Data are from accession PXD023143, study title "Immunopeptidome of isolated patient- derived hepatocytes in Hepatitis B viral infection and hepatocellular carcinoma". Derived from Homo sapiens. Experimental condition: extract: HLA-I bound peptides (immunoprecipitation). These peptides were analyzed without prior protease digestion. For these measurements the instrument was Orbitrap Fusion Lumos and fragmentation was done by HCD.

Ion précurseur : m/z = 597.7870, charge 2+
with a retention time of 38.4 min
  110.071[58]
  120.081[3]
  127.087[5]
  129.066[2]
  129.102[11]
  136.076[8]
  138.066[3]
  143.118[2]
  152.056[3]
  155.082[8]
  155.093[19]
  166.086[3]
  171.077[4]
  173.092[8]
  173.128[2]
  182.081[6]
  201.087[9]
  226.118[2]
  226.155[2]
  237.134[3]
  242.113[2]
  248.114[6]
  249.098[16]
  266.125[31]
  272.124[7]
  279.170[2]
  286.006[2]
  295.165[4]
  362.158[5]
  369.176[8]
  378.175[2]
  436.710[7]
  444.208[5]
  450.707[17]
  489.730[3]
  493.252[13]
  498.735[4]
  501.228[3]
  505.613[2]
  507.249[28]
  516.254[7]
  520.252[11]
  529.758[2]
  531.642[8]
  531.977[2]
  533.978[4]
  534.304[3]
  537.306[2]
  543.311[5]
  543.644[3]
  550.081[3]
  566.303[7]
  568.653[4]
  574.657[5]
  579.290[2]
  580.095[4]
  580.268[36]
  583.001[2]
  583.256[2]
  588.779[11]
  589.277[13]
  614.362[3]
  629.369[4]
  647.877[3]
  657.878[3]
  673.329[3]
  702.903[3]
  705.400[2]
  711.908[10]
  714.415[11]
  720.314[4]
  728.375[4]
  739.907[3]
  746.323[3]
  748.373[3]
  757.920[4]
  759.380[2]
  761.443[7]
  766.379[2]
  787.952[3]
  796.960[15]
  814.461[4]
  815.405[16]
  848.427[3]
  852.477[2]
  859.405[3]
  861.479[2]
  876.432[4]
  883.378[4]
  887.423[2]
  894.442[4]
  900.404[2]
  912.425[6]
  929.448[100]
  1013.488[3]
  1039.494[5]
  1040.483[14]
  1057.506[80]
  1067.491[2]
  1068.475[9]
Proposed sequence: HQNSNRYLY, 0.99
Modified residues: none
Calculated monoisotopic mass: 1193.5578 Da
Precursor error: +1.4 ppm
Share of listed intensity explained: 56%
From protein: Serum amyloid A-4 protein (SAA4, P35542)
Position in protein: 47-55
Protein's organism: Homo sapiens
Explained peaks:
mz,ion
182.081,y1
295.165,y2
728.375,y5
815.405,y6
929.448,y7
1057.506,y8
266.125,b2
369.176,b6²⁺
900.404,b7
450.707,b7²⁺
1013.488,b8
507.249,b8²⁺
912.425,y7-NH3
1039.494,y8-H2O
1040.483,y8-NH3
520.252,y8-H2O²⁺
248.114,b2-H2O
249.098,b2-NH3
362.158,b3-H2O
720.314,b6-NH3
883.378,b7-NH3
498.735,b8-NH3²⁺
588.779,prec-H2O²⁺
589.277,prec-NH3²⁺
110.071,Imm-H
136.076,Imm-Y